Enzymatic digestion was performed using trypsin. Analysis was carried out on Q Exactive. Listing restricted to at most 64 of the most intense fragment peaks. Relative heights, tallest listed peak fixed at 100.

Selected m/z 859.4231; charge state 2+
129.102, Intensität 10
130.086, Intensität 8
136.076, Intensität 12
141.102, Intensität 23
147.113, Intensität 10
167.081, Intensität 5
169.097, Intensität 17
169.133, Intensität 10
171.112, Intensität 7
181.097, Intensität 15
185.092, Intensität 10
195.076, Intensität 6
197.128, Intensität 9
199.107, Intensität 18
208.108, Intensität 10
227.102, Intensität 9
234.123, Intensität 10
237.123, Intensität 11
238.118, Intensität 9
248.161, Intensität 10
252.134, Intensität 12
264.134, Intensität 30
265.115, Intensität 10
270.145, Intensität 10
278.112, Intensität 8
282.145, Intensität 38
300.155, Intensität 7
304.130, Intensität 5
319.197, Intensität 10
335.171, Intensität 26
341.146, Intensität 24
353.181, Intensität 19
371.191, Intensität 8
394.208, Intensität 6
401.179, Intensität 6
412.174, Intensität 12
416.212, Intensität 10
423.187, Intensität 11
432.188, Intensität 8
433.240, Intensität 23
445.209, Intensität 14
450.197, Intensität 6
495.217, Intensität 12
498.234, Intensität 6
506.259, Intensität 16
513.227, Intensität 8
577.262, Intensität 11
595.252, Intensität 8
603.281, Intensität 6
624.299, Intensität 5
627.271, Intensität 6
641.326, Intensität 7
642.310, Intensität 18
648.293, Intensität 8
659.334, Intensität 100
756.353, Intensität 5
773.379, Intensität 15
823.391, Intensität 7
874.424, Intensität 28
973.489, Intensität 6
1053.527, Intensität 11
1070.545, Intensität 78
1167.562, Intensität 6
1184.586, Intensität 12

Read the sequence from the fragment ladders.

Precursor (2+) at m/z 859.4231: neutral mass 1716.832 Da.

For the y series, read from the C-terminus and start from water plus a proton (19.018):
y1 147.113: +128.095 = K
y2 248.161: +101.048 = T
y3 319.197: +71.036 = A
y4 433.240: +114.043 = N
y6 659.334: +226.094 = a mass that would fit E + P
y7 773.379: +114.045 = N
y8 874.424: +101.045 = T
y9 973.489: +99.065 = V
y10 1070.545: +97.056 = P
y11 1184.586: +114.041 = N
From: last y ion; to: whole peptide (MH+); difference: 533.25 = a stretch of undetermined residues

With a proton (1.007) as the starting point, the b ladder from the N-terminus reads:
b2 169.097: +168.090 = a mass that would fit A + P
b3 270.145: +101.048 = T
b4 371.191: +101.046 = T
b6 648.293: +277.102 = a mass that would fit N + Y

Given the precursor mass, the b ion at 371.191 and the y ion at 1184.586 break bonds that are 163.07 apart: Y

Putting the steps together: [168.090]TTYNPVTN[226.094]NATK. This is not a full sequence.

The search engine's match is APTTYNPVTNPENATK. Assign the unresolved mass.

- AP: calculated 168.090, observed 168.090
- PE: calculated 226.095, observed 226.094
Its calculated mass is 1716.832 Da, and the precursor gives 1716.832.

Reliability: 99%
Assignments:
y1-18: 129.102
y1-17: 130.086
imm Y: 136.076
a2: 141.102
y1: 147.113
b2: 169.097
internal PV-28: 169.133
internal PT-28: 171.112
internal PT-18: 181.097
internal PV: 197.128
internal PT: 199.107
internal PE: 227.102
y2: 248.161
b3-18: 252.134
b3: 270.145
internal YN: 278.112
internal PTT-18: 282.145
internal PTT: 300.155
y3: 319.197
internal NPE: 341.146
b4-18: 353.181
b4: 371.191
y4-17: 416.212
y4: 433.240
internal PENAT: 513.227
internal PTTYN: 577.262
y6-18: 641.326
y6-17: 642.310
b6: 648.293
y6: 659.334
y7-17: 756.353
y7: 773.379
y8: 874.424
y9: 973.489
y10-17: 1053.527
y10: 1070.545
y11-17: 1167.562
y11: 1184.586